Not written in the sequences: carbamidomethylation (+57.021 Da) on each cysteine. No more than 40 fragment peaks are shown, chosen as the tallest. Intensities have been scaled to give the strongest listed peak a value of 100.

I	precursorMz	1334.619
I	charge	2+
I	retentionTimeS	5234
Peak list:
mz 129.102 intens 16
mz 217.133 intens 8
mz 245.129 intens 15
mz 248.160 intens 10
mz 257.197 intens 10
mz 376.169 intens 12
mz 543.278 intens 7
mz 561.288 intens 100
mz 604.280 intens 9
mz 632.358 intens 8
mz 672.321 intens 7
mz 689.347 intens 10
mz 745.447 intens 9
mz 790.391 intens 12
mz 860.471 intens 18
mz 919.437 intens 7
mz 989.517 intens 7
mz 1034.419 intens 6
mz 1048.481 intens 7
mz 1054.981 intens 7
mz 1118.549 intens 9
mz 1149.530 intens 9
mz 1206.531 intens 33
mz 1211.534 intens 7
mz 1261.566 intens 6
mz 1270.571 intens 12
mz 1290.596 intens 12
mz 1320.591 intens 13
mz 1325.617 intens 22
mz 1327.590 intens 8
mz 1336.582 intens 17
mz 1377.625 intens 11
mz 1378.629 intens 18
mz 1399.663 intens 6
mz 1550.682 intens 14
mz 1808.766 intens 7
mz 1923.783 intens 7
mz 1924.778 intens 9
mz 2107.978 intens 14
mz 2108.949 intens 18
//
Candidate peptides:
* KKPFMLDEEGDTQTEETQPSETK (0.99)
PTMs: none
Calculated mass: 2667.2222 Da
Intensity explained: 80%
Cleavages seen: 16 of 22
Species: Homo sapiens
Precursor neutral mass: 2667.223 Da
Stretches of unproven order: P3-M5, G10-D11, T12-Q13, P19-E21
Fragment annotation:
| m/z | ion |
|---|---|
| 129.102 | y(1)-H2O |
| 217.133 | int(PF-CO) |
| 245.129 | int(PF) |
| 248.160 | y(2) |
| 257.197 | b(2) |
| 376.169 | int(PFM) |
| 543.278 | y(5)-H2O |
| 561.288 | y(5) |
| 604.280 | int(PFMLD) |
| 632.358 | b(5) |
| 672.321 | y(6)-NH3 |
| 689.347 | y(6) |
| 745.447 | b(6) |
| 790.391 | y(7) |
| 860.471 | b(7) |
| 919.437 | y(8) |
| 989.517 | b(8) |
| 1048.481 | y(9) |
| 1118.549 | b(9) |
| 1149.530 | y(10) |
| 1206.531 | y(21)²⁺ |
| 1261.566 | b(22)²⁺ |
| 1270.571 | y(22)²⁺ |
| 1290.596 | b(11) |
| 1325.617 | parent-H2O²⁺ |
| 1378.629 | y(12) |
| 1550.682 | y(14) |
| 1808.766 | y(16) |
| 1923.783 | y(17) |
| 1924.778 | y(17) 13C |

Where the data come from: The sample analysed here came from Homo sapiens. The sample: material: cells; extract: HLA class I bound peptides (immunoprecipitation); fraction: SCX fraction 2. The method of fragmentation was HCD.